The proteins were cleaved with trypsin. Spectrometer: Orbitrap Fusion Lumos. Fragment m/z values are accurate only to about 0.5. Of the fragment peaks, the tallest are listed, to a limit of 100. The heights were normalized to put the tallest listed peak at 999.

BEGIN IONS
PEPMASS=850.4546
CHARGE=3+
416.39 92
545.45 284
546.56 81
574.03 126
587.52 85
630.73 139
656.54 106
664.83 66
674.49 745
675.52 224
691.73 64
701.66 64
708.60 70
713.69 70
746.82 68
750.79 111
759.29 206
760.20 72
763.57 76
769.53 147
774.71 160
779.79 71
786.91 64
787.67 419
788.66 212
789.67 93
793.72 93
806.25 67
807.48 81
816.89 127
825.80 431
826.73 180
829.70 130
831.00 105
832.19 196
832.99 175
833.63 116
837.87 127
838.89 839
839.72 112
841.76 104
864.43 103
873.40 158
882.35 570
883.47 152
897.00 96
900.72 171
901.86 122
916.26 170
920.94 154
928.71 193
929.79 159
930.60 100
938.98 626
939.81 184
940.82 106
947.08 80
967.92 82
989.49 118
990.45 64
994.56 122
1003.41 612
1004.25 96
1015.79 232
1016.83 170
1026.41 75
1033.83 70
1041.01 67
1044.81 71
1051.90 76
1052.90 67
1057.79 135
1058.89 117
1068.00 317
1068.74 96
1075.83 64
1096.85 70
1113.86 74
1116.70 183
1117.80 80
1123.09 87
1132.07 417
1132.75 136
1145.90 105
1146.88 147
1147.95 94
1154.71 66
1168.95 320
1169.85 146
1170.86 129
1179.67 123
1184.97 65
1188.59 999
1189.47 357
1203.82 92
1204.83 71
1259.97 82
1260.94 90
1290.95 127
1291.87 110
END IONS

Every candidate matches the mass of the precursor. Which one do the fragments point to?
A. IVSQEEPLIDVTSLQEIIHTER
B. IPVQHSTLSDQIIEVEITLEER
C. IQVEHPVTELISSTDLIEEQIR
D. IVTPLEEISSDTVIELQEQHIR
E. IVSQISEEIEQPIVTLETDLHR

Chosen: C (IQVEHPVTELISSTDLIEEQIR). Matched fragment ions of the b and y series: 4 for A, 10 for B, 24 for C, 5 for D and 5 for E.

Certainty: 99%
Fragment annotation: 416.39 y3, 545.45 y4, 674.49 y5, 787.67 y6, 900.72 y7, 1116.70 y9, 1203.82 y10, 1154.71 y20++, 574.03 b10++, 630.73 b11++, 825.80 b15++, 882.35 b16++, 938.98 b17++, 1003.41 b18++, 1068.00 b19++, 1132.07 b20++, 1188.59 b21++, 769.53 y6-H2O, 708.60 b13-H2O++, 759.29 y13++ or b14-H2O++, 546.56 y4 13C, 675.52 y5 13C, 788.66 y6 13C, 901.86 y7 13C, 1117.80 y9 13C, 1204.83 y10 13C